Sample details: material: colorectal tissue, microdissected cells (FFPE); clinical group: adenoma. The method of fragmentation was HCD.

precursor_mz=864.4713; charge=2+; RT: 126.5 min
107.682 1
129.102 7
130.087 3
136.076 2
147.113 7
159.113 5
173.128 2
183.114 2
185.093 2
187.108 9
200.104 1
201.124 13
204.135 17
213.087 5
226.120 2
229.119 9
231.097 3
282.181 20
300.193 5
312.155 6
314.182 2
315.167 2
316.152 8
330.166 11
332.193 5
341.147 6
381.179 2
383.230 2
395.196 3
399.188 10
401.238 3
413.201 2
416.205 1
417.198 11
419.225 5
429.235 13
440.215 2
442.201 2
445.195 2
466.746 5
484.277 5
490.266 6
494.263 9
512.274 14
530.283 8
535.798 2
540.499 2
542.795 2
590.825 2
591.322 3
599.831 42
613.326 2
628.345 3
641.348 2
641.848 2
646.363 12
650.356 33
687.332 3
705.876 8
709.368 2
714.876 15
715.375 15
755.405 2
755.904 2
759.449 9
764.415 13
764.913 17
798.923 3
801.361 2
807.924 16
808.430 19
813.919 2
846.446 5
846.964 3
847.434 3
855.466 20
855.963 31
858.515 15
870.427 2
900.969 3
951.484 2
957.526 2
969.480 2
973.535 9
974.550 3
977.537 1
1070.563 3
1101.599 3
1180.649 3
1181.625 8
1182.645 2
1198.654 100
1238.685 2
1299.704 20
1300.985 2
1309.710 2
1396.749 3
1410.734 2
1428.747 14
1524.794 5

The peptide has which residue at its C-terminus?
Lysine, written K.

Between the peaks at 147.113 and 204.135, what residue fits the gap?
The two peaks differ by 57.022; this matches glycine (G), residue mass 57.021.

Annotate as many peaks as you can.
m/z 147.113: y1
m/z 204.135: y2
m/z 332.193: y3
m/z 419.225: y4
m/z 490.266: y5
m/z 646.363: y6
m/z 759.449: y7
m/z 858.515: y8
m/z 973.535: y9
m/z 1101.599: y10
m/z 1198.654: y11
m/z 599.831: y11^2
m/z 1299.704: y12
m/z 650.356: y12^2
m/z 1428.747: y13
m/z 714.876: y13^2
m/z 764.415: y14^2
m/z 807.924: y15^2
m/z 201.124: b2
m/z 300.193: b3
m/z 429.235: b4
m/z 530.283: b5
m/z 870.427: b8
m/z 969.480: b9
m/z 1238.685: b11
m/z 1309.710: b12
m/z 1396.749: b13
m/z 1524.794: b14
m/z 129.102: y1-18
m/z 130.087: y1-17
m/z 187.108: y2-17
m/z 314.182: y3-18
m/z 315.167: y3-17
m/z 542.795: y10-17^2
m/z 1180.649: y11-18
m/z 1181.625: y11-17
m/z 590.825: y11-18^2
m/z 591.322: y11-17^2
m/z 641.348: y12-18^2
m/z 641.848: y12-17^2
m/z 1410.734: y13-18
m/z 705.876: y13-18^2
m/z 755.904: y14-17^2
m/z 798.923: y15-18^2
m/z 183.114: b2-18
m/z 282.181: b3-18
m/z 512.274: b5-18
m/z 951.484: b9-18
m/z 173.128: a2
m/z 401.238: a4
m/z 855.466: precursor-18^2
m/z 855.963: precursor-17^2
m/z 213.087: int. ET-18
m/z 226.120: int. PQ
m/z 229.119: int. VE
m/z 231.097: int. ET
m/z 312.155: int. VET-18
m/z 316.152: int. SVE
m/z 330.166: int. VET
m/z 341.147: int. PQD
m/z 417.198: int. SVET
m/z 440.215: int. PQDV
m/z 715.375: y13^2 isotope
m/z 764.913: y14^2 isotope
m/z 808.430: y15^2 isotope

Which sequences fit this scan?
ISVETPQDVLRASQGK
ID confidence: very high, 99%

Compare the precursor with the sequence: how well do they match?
The calculated m/z equals 864.4680; accordingly, the error equals +3.9 ppm.